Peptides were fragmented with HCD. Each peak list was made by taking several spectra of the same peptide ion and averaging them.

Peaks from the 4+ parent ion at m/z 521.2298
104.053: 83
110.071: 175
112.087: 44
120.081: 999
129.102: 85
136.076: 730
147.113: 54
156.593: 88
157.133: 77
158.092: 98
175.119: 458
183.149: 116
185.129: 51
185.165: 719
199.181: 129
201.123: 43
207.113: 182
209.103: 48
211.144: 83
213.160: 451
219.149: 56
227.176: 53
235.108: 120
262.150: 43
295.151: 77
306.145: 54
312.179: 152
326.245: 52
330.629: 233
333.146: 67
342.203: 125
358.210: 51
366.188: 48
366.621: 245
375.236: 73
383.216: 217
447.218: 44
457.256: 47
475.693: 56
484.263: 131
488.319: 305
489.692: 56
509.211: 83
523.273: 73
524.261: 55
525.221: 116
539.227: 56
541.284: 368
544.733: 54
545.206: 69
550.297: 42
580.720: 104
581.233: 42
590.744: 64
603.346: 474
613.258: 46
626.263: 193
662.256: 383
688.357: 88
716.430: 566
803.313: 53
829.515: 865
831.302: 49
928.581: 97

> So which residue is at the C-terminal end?
It is arginine (R).

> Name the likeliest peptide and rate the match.
YAALC[+57.0215]DVFVMDAFGTAHR and a potassium ion in place of a proton (+37.956 Da), position not fixed by the fragments
Conf.: high, 99%
Lower-ranked matches: none

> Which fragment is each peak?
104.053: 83 [immonium M]
110.071: 175 [immonium H]
112.087: 44 [immonium R-17]
120.081: 999 [immonium F]
129.102: 85 [?]
136.076: 730 [immonium Y]
147.113: 54 [?]
156.593: 88 [y(2)^2+]
157.133: 77 [?]
158.092: 98 [y(1)-17]
175.119: 458 [y(1)]
183.149: 116 [?]
185.129: 51 [?]
185.165: 719 [?]
199.181: 129 [?]
201.123: 43 [?]
207.113: 182 [a(2)]
209.103: 48 [?]
211.144: 83 [?]
213.160: 451 [?]
219.149: 56 [?]
227.176: 53 [?]
235.108: 120 [b(2)]
262.150: 43 [?]
295.151: 77 [y(2)-17]
306.145: 54 [b(3)]
312.179: 152 [y(2)]
326.245: 52 [?]
330.629: 233 [?]
333.146: 67 [?]
342.203: 125 [?]
358.210: 51 [?]
366.188: 48 [y(3)-17]
366.621: 245 [?]
375.236: 73 [?]
383.216: 217 [y(3)]
447.218: 44 [?]
457.256: 47 [?]
475.693: 56 [?]
484.263: 131 [y(4)]
488.319: 305 [?]
489.692: 56 [?]
509.211: 83 [?]
523.273: 73 [y(5)-18]
524.261: 55 [y(5)-17]
525.221: 116 [?]
539.227: 56 [?]
541.284: 368 [y(5)]
544.733: 54 [?]
545.206: 69 [?]
550.297: 42 [?]
580.720: 104 [?]
581.233: 42 [?]
590.744: 64 [?]
603.346: 474 [?]
613.258: 46 [?]
626.263: 193 [?]
662.256: 383 [?]
688.357: 88 [y(6)]
716.430: 566 [?]
803.313: 53 [?]
829.515: 865 [?]
831.302: 49 [?]
928.581: 97 [?]

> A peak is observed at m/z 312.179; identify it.
The ion y(2) accounts for m/z 312.179: the last 2 residues (HR), charge 1+.

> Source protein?
Phosphoglycerate kinase (pgk, P0A799), residues 129 to 146.

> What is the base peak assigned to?
m/z: 120.081 | Ion: immonium F | Description: the immonium ion of phenylalanine

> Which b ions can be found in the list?
b2 and b3.